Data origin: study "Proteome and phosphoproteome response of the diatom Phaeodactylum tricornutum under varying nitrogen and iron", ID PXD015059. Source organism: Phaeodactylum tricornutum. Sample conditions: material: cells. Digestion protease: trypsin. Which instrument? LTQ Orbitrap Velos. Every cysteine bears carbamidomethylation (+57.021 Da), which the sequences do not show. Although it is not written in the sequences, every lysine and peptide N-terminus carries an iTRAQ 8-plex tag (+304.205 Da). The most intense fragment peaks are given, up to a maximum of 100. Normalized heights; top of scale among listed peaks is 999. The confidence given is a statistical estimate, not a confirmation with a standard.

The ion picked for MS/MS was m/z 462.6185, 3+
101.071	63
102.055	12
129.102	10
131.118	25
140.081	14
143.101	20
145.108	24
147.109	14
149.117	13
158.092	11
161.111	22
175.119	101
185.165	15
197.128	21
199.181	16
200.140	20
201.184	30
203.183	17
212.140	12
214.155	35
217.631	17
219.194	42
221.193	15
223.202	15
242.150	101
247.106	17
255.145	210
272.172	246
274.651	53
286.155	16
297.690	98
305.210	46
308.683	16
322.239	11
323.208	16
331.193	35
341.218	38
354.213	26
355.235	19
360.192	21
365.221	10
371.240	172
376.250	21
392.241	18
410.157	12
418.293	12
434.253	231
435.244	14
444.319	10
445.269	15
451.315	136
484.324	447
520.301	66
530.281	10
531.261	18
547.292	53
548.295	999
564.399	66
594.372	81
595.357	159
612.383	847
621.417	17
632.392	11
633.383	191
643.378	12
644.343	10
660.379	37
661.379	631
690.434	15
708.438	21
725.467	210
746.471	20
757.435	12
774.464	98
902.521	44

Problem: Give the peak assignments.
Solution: 175.119 is y1, 272.172 is y2, 371.240 is y3, 484.324 is y4, 612.383 is y5, 725.467 is y6, 434.253 is b1, 548.295 is b2, 661.379 is b3, 774.464 is b4, 902.521 is b5, 158.092 is y1-17, 255.145 is y2-17, 354.213 is y3-17, 595.357 is y5-17, 708.438 is y6-17, 643.378 is b3-18, 757.435 is b4-17, 520.301 is a2, 633.383 is a3, 746.471 is a4, 197.128 is VP internal, 214.155 is LQ-28 internal, 242.150 is LQ internal, 341.218 is NLL internal, 355.235 is LLQ internal, 101.071 is imm Q, 102.055 is imm E, 305.210 is whole tag

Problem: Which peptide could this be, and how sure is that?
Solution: ENLLQLVPR
Match probability: 0.99

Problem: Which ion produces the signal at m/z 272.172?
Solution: The ion at m/z 272.172 is y2, corresponding to the last 2 residues (PR), charge 1+.

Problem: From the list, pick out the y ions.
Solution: y1, y2, y3, y4, y5 and y6.

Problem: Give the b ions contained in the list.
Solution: b1, b2, b3, b4 and b5.